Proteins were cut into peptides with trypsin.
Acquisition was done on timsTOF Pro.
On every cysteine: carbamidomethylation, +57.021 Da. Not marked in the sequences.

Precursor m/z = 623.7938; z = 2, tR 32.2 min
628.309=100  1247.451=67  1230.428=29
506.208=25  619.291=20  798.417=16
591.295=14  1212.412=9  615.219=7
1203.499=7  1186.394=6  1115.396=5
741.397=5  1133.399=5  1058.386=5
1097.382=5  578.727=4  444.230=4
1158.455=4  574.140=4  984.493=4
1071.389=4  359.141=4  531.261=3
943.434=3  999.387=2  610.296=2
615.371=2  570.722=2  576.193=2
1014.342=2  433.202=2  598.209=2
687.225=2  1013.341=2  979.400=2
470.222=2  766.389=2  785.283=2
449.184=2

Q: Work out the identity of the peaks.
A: y4 444.230, b3 449.184, b4 506.208, y5 531.261, a5 591.295, y6-H2O 610.296, b5 619.291, y6 628.309, y7 741.397, y8 798.417, y9 984.493

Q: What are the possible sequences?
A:
  FDWGIPSPDGR - 99%

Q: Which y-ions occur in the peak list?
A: y4, y5, y6, y7, y8 and y9.

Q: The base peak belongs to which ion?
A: The signal at m/z 628.309 corresponds to y6, namely the last 6 residues (PSPDGR), charge 1+.

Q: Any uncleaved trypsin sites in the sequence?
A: No missed cleavages.